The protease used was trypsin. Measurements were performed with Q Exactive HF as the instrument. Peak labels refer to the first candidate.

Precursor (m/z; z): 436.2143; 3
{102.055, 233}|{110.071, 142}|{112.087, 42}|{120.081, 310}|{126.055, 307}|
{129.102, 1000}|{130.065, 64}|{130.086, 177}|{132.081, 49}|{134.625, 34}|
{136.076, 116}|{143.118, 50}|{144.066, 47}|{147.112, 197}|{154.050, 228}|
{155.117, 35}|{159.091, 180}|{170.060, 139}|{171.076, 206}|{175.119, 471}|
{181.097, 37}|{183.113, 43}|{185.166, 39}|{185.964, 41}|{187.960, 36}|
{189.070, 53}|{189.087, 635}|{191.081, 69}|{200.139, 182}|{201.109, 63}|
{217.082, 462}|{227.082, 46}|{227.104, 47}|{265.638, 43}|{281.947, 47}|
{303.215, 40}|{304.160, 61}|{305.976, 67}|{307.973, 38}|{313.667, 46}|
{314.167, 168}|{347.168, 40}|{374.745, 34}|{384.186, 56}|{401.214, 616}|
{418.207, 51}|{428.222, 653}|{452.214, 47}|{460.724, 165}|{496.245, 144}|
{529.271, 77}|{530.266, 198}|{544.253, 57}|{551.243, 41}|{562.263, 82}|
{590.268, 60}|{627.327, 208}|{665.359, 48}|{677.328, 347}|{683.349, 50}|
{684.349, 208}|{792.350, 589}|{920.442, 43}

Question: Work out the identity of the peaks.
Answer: [(175.119, "y_1"), (304.160, "y_2"), (401.214, "y_3"), (201.109, "y_3++"), (530.266, "y_4"), (677.328, "y_5"), (792.350, "y_6"), (920.442, "y_7"), (460.724, "y_7++"), (496.245, "y_8++"), (217.082, "b_2"), (384.186, "y_3-NH3"), (452.214, "y_7-NH3++"), (189.087, "a_2"), (200.139, "internal-AK"), (227.104, "internal-EP"), (102.055, "imm(E)"), (112.087, "imm(R-NH3)"), (120.081, "imm(F)")]

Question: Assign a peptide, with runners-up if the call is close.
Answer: SEVAKDFEPER
Confidence: near certain

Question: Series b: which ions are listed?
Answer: b2.

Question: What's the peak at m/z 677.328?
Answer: Identity of m/z 677.328: y_5 - the last 5 residues (FEPER), charge 1+.

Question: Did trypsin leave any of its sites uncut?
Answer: missed=1; after K5.